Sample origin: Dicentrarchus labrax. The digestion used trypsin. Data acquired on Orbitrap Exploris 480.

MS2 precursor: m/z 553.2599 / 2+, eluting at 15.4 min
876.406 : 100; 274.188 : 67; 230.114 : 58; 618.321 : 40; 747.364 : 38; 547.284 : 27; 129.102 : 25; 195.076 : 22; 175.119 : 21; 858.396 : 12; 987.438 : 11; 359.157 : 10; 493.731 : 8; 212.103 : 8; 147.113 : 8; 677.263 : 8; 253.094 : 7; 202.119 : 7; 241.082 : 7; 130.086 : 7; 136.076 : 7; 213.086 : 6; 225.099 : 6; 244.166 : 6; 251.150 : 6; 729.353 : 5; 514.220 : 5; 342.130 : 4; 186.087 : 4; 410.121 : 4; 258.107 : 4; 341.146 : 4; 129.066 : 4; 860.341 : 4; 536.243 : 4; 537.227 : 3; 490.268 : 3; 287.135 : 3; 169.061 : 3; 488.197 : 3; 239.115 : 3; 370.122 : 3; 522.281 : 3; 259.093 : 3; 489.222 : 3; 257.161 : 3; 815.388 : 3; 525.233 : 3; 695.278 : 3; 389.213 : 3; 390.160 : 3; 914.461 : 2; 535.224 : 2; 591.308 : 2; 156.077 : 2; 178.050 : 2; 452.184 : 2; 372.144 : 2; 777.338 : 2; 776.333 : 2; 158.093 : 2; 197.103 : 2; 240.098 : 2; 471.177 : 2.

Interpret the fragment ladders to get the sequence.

The 2+ precursor ion, m/z 553.2599, has neutral mass 1104.505 Da.

Start at 19.018 (water plus a proton) and follow the y series from the C-terminus:
y1 175.119: +156.101 = R
y2 274.188: +99.069 = V
y3 389.213: +115.025 = D
y5 547.284: +158.071 = a gap that fits A + S, or G + T (order open)
y6 618.321: +71.037 = A
y7 747.364: +129.043 = E
y8 876.406: +129.042 = E
Delta mass, final y ion to intact peptide (MH+): 229.11 = a gap that fits Q + T (order open)

b ions in order from the N-terminus, measured from a proton (1.007):
b2 230.114: +229.107 = a gap that fits Q + T (order open)
b3 359.157: +129.043 = E
b4 488.197: +129.040 = E

Sequence with mass gaps: {229.107}EEA{158.071}DVR.

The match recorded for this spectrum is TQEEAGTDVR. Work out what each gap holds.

229.107: TQ, 229.106 by calculation
158.071: GT, 158.069 by calculation
The peptide's calculated mass is 1104.505 Da.

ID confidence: 0.99
Assignments: internal AG = 129.066, y1-NH3 = 158.093, y1 = 175.119, a2 = 202.119, b2-H2O = 212.103, b2-NH3 = 213.086, b2 = 230.114, internal QE-H2O = 240.098, internal EE-H2O = 241.082, y2-NH3 = 257.161, internal QE = 258.107, internal EE = 259.093, y2 = 274.188, b3-H2O = 341.146, b3-NH3 = 342.130, b3 = 359.157, y3 = 389.213, b4-NH3 = 471.177, b4 = 488.197, y9-H2O++ = 493.731, y5 = 547.284, y6 = 618.321, y7-H2O = 729.353, y7 = 747.364, y8-H2O = 858.396, y8 = 876.406, y9-NH3 = 987.438